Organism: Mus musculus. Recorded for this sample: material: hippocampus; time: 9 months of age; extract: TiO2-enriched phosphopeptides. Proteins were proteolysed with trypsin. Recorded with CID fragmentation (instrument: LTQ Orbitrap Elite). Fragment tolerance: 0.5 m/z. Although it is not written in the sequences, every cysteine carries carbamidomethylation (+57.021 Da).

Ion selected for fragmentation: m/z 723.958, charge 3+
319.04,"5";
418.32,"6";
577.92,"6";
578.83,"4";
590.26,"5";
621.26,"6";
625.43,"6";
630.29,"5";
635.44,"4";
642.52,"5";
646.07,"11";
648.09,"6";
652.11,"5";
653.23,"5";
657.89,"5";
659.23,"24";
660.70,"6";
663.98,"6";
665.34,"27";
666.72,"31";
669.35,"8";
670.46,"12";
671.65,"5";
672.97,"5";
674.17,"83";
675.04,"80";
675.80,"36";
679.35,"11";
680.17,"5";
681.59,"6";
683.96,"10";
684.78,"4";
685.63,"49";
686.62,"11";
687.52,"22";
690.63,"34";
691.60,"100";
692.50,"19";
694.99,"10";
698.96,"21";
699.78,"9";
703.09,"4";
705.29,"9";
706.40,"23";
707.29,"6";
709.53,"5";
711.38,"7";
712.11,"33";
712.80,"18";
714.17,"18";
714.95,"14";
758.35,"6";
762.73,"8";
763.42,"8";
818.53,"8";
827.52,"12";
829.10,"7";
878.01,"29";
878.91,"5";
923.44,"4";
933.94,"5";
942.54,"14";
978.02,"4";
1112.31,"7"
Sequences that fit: {"AGSAETES[Phospho]AAKATTDNS[Phospho]PSSK": 0.35, "AGSAETESAAKAT[Phospho]TDNS[Phospho]PSSK": 0.25, "AGSAETESAAKATT[Phospho]DNS[Phospho]PSSK": 0.15}
Measured neutral mass: 2168.852 Da
What each peak is (best match): 418.32 -> y4, 577.92 -> b12 2+, 687.52 -> b15-H3PO4 2+, 691.60 -> p-H3PO4 3+, 762.73 -> y14 2+, 827.52 -> y15 2+, 829.10 -> y16-H3PO4 2+, 878.01 -> y16 2+, 942.54 -> y17 2+, 978.02 -> y18 2+